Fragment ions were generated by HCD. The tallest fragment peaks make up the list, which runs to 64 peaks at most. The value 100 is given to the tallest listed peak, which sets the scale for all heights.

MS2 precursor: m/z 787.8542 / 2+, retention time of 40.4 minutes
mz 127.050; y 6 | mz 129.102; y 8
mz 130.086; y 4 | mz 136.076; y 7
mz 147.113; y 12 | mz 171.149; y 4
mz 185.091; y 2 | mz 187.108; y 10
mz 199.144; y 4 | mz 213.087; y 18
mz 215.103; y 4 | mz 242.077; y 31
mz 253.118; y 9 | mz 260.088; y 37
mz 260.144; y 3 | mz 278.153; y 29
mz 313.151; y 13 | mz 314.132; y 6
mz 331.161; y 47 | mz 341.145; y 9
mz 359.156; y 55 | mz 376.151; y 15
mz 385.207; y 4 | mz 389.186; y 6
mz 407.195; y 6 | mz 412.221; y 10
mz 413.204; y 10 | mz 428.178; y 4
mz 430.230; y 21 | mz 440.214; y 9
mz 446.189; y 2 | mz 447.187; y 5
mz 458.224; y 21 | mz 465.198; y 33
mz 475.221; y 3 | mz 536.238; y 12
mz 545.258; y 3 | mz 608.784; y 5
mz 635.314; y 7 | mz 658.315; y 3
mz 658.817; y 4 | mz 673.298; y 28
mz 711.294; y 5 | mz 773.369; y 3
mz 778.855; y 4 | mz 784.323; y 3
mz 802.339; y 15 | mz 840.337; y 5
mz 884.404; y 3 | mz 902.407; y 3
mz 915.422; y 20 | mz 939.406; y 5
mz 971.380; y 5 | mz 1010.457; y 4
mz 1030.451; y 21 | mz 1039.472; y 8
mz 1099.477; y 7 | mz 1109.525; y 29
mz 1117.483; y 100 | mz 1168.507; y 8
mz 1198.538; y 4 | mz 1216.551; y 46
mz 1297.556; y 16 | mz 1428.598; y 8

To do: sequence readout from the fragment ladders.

Precursor m/z 787.8542 at 2+ works out to 1573.694 Da neutral mass.

Starting from water plus a proton (19.018), the y series reads from the C-terminus:
y1 147.113: +128.095 = K
y2 278.153: +131.040 = M
y3 407.195: +129.042 = E
y4 536.238: +129.043 = E
y5 673.298: +137.060 = H
y6 802.339: +129.041 = E
y7 915.422: +113.083 = L/I
y8 1030.451: +115.029 = D
y9 1117.483: +87.032 = S
y10 1216.551: +99.068 = V
From the end of the y ladder to the whole peptide (MH+): 358.15 = an unassigned stretch

For the b series, read from the N-terminus and start from a proton (1.007):
b? 260.088: +259.081 = a mass that would fit C(+57.02) + V, or M + Q
b? 359.156: +99.068 = V
b? 458.224: +99.068 = V
b? 545.258: +87.034 = S
b? 773.369: +228.111 = a mass that would fit D + L/I, or E + V, or M + P
b? 902.407: +129.038 = E
b? 1039.472: +137.065 = H
b? 1168.507: +129.035 = E
b? 1297.556: +129.049 = E
b? 1428.598: +131.042 = M
Spacing between the final b ion and MH+ minus water: 128.09 = K

Together the steps give <gap 259.081>VVSDLEHEEMK, with each open stretch written as its mass. Mass does not tell L from I, so L stands for either.

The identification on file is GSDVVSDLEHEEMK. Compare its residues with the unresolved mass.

GSD weighs 259.080, for the gap of 259.081.
Whole peptide: calculated 1573.693 Da, measured 1573.694.

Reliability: 0.99
Peak annotations: 127.050 (b2-H2O); 129.102 (y1-H2O); 130.086 (y1-NH3); 147.113 (y1); 171.149 (int. VV-CO); 187.108 (int. VS); 199.144 (int. VV); 215.103 (int. DV); 242.077 (b3-H2O); 260.088 (b3); 260.144 (y2-H2O); 278.153 (y2); 331.161 (a4); 341.145 (b4-H2O); 359.156 (b4); 389.186 (y3-H2O); 407.195 (y3); 430.230 (a5); 440.214 (b5-H2O); 458.224 (b5); 536.238 (y4); 545.258 (b6); 608.784 (y10++); 658.315 (y11++); 658.817 (y11++ isotope); 673.298 (y5); 773.369 (b8); 778.855 (prec-H2O++); 784.323 (y6-H2O); 802.339 (y6); 884.404 (b9-H2O); 902.407 (b9); 915.422 (y7); 1030.451 (y8); 1039.472 (b10); 1099.477 (y9-H2O); 1117.483 (y9); 1168.507 (b11); 1198.538 (y10-H2O); 1216.551 (y10); 1297.556 (b12); 1428.598 (b13)